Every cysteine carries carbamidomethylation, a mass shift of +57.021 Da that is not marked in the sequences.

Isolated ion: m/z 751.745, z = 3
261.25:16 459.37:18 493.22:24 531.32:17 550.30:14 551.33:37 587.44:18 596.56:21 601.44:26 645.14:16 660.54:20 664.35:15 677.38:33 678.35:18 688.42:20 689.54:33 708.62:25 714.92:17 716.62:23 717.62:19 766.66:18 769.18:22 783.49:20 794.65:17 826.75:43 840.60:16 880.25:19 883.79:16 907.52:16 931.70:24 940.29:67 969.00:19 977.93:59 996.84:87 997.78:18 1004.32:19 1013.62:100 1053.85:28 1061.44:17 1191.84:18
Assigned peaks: 261.25: y2, 601.44: y5, 688.42: y6, 1061.44: y9, 645.14: y11²⁺, 977.93: y18²⁺, 1013.62: y19²⁺, 907.52: b9, 826.75: b16²⁺, 883.79: b17²⁺, 940.29: b18²⁺, 996.84: b19²⁺, 969.00: y18-H2O²⁺, 664.35: b7-NH3, 931.70: b18-H2O²⁺, 531.32: y9²⁺ or b11-H2O²⁺, 783.49: b15²⁺ or y7-H2O
Peptide: NLAGPVEIIGN(deam)IMEISNLLNK
ID confidence: 85%
Next best: none
Modifications: deamidation on N11
Theoretical neutral mass: 2252.2086 Da
Matched intensity: 54%
Bond coverage: 10 of 20
Stretches of unproven order: N1-L2, G4-I9, N11-I12, M13-I15, N20-K21

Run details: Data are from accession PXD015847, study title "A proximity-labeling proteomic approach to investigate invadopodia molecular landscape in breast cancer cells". Sample from Homo sapiens. The sample: strain: MDA-MB-231; material: cells; extract: avidin pulldown of biotinylated proteins. enzyme=trypsin. The spectra were recorded on LTQ Orbitrap Velos. Fragment tolerance: 0.5 m/z.